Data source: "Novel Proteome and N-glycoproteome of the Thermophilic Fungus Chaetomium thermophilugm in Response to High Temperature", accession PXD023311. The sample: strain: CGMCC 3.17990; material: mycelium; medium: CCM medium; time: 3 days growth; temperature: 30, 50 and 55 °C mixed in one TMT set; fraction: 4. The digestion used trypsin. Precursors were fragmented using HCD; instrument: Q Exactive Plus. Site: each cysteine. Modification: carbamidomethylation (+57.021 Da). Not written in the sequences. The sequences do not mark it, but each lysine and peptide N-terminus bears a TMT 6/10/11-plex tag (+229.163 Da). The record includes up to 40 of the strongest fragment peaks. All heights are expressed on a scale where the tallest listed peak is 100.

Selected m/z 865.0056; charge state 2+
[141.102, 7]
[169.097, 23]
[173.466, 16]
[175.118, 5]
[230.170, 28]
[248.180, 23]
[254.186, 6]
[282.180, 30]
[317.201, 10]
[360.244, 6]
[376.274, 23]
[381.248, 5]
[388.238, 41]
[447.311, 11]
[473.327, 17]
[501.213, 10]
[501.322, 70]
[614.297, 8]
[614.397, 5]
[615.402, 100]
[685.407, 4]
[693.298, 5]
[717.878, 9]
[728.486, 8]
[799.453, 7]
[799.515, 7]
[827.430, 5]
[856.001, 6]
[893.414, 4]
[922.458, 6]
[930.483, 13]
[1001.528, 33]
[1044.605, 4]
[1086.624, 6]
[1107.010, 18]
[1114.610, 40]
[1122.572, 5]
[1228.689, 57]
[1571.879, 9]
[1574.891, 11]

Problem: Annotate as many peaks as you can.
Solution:
m/z 376.274: y1
m/z 447.311: y2
m/z 615.402: y4
m/z 728.486: y5
m/z 799.515: y6
m/z 1044.605: y9
m/z 1228.689: y11
m/z 317.201: b1
m/z 388.238: b2
m/z 501.322: b3
m/z 685.407: b5
m/z 799.453: b7
m/z 930.483: b8
m/z 1001.528: b9
m/z 1114.610: b10
m/z 360.244: a2
m/z 473.327: a3
m/z 856.001: parent-H2O²⁺
m/z 141.102: int PA-CO
m/z 169.097: int PA
m/z 282.180: int ALP
m/z 501.213: int PSGGMA
m/z 230.170: intact tag

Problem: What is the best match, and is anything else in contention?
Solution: SALPSGGMAIPAAK
Assignment confidence: confident